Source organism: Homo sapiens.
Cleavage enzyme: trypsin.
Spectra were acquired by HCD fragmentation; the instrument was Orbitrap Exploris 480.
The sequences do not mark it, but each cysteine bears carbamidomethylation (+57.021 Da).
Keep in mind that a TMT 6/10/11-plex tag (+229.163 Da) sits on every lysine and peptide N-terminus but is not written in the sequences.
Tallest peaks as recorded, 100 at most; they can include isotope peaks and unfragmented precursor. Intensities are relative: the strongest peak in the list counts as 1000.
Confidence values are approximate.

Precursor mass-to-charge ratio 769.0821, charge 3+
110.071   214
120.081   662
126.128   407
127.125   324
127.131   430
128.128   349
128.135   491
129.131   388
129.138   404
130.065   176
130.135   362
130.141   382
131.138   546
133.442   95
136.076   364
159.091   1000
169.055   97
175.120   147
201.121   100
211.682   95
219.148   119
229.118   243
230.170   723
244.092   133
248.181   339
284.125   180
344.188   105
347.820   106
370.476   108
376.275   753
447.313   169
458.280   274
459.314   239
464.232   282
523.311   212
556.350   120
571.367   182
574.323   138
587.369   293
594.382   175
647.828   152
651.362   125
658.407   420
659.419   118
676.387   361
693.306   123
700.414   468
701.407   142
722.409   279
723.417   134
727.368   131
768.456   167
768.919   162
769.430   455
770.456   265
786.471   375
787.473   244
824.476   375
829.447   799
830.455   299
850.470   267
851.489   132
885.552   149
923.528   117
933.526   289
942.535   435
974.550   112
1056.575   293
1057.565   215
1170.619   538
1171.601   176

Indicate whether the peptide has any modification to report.
Yep: deamidation on Q4 and oxidation on M14.

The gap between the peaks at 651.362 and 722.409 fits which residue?
Here the gap is 71.047, a match for alanine (A) with its residue mass of 71.037.

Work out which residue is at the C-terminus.
It is lysine (K).

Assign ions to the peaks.
376.275 is y1, 523.311 is y2, 651.362 is y3, 722.409 is y4, 850.470 is y5, 458.280 is b2, 571.367 is b3, 700.414 is b4, 829.447 is b5, 942.535 is b6, 1056.575 is b7, 1170.619 is b8, 459.314 is y2-CH4SO, 587.369 is y3-CH4SO, 658.407 is y4-CH4SO, 786.471 is y5-CH4SO, 159.091 is imm(W), 230.170 is tag ion, 126.128 is reporter ion, 127.125 is reporter ion, 127.131 is reporter ion, 128.128 is reporter ion, 128.135 is reporter ion, 129.131 is reporter ion, 129.138 is reporter ion, 130.135 is reporter ion, 130.141 is reporter ion, 131.138 is reporter ion, 723.417 is y4 isotope, 787.473 is y5-CH4SO isotope, 830.455 is b5 isotope

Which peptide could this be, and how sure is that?
LDLQ[+0.9840]EINNWVQAQM[+15.9949]K (confidence 99%)

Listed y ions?
y1, y2, y3, y4 and y5.